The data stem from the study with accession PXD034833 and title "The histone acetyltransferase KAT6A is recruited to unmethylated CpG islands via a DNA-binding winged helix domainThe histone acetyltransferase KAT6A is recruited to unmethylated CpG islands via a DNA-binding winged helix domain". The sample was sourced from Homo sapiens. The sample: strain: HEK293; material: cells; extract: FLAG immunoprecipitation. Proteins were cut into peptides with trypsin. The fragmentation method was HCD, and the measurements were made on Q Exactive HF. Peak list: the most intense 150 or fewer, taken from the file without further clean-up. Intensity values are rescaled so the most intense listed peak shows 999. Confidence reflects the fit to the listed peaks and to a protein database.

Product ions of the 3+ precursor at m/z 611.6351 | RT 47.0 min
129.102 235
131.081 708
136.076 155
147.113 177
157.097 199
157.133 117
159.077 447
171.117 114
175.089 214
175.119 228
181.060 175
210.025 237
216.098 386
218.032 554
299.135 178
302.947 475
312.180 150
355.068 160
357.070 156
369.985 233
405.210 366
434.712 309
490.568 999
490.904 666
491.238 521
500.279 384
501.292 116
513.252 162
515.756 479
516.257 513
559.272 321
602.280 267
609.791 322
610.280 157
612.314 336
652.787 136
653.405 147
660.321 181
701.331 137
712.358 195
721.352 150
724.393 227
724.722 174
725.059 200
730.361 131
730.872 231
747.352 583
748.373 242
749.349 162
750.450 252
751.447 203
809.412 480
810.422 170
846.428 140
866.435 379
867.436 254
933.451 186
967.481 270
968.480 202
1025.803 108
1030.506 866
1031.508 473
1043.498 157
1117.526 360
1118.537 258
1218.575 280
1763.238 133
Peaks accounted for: 175.12 = y1, 312.18 = y2, 513.25 = y4, 660.32 = y5, 747.35 = y6, 846.43 = y7, 933.45 = y8, 1030.51 = y9, 515.76 = y9++, 1117.53 = y10, 559.27 = y10++, 1218.58 = y11, 609.79 = y11++, 730.36 = y14++, 159.08 = b2, 131.08 = a2, 516.26 = y9++ isotope, 1031.51 = y9 isotope, 1118.54 = y10 isotope
Suggested sequence: SASQGALTSPSVSFSNHR
ID confidence: 99%
Elemental formula: C76H121N25O28
Calculated mass: 1831.8813 Da
Error: +1.2 ppm
Backbone bonds with an ion: 12 of 17
From protein: Rho GTPase-activating protein 21 (ARHGAP21, Q5T5U3)
Location: 475-492
Residues the ladder does not order: S1-A2, S3-Q4, G5-L7, S15-N16